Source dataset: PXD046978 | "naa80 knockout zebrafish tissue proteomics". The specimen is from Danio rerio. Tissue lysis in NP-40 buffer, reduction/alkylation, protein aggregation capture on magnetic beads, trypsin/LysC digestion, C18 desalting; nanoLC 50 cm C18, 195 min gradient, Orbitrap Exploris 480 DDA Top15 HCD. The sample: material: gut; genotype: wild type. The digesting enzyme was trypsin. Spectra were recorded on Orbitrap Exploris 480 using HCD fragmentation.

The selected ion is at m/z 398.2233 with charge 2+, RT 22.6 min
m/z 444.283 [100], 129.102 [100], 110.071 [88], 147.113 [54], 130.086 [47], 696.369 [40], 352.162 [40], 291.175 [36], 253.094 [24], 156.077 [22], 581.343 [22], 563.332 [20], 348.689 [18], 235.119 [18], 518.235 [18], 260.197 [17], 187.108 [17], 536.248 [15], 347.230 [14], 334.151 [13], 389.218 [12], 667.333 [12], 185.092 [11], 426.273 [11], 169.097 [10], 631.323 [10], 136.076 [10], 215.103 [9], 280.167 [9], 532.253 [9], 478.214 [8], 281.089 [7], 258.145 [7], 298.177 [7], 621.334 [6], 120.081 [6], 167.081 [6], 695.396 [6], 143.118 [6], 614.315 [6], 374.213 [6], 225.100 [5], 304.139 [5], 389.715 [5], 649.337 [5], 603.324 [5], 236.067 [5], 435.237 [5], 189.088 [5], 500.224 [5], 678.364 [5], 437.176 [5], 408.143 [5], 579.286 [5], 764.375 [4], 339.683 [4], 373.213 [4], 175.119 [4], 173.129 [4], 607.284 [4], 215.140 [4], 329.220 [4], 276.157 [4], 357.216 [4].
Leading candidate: VDHPSIK (almost certain)
PTMs: none
Molecular formula: C35H58N10O11
Mass error: +4.3 ppm
Explained intensity: 81%
Bonds covered: 6 of 6
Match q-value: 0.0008
Taxon: Danio rerio
Ion assignments:
147.11: y1
260.20: y2
347.23: y3
444.28: y4
581.34: y5
291.18: y5^2
696.37: y6
348.69: y6^2
215.10: b2
352.16: b3
536.25: b5
649.34: b6
129.10: y1-18
130.09: y1-17
329.22: y3-18
426.27: y4-18
563.33: y5-18
678.36: y6-18
339.68: y6-18^2
334.15: b3-18
518.24: b5-18
631.32: b6-18
187.11: a2
621.33: a6
389.22: p-18^2
167.08: int. PS-18
185.09: int. PS
225.10: int. DH-28
235.12: int. HP
253.09: int. DH
280.17: int. PSI-18
298.18: int. PSI
435.24: int. HPSI
437.18: int. DHPS
110.07: Imm-H